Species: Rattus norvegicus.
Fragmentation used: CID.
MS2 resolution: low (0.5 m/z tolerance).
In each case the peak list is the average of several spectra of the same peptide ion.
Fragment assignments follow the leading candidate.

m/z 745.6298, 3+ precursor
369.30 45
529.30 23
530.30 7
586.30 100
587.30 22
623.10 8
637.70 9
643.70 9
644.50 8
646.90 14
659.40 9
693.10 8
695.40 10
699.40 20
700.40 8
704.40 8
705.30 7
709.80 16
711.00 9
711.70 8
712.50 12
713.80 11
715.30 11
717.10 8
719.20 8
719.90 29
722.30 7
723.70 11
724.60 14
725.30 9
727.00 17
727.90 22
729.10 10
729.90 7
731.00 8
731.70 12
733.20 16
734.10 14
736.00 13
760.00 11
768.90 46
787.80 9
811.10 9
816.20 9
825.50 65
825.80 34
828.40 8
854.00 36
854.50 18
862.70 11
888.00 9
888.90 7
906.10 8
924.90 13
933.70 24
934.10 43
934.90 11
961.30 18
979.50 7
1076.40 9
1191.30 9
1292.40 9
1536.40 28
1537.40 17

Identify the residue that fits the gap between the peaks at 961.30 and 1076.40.
A residue mass of 115.03, that of aspartate (D), matches the observed gap of 115.10.

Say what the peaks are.
- 369.30: y3
- 529.30: y4
- 530.30: y4 isotope
- 586.30: y5
- 587.30: y5 isotope
- 637.70: y11++ or b11-H2O++
- 646.90: b11++
- 695.40: b12-H2O++
- 699.40: y6
- 700.40: y6 isotope
- 704.40: b12++
- 760.00: b13-H2O++
- 768.90: b13++
- 825.50: b14++
- 828.40: y7
- 854.00: b15++
- 924.90: b16-H2O++
- 934.10: b16++
- 961.30: b8
- 1076.40: b9
- 1191.30: b10
- 1292.40: b11
- 1536.40: b13
- 1537.40: b13 isotope

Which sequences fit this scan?
C(+39.99)DGTRDC(+57.02)LDDTDEIGC(+57.02)PPR
Reliability: 0.99

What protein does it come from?
Low-density lipoprotein receptor-related protein 2 (Lrp2, P98158), residues 47 to 65.

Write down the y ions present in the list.
y3, y4, y5, y6 and y7.

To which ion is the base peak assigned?
m/z 586.30 represents y5, namely the last 5 residues (GCPPR), charge 1+.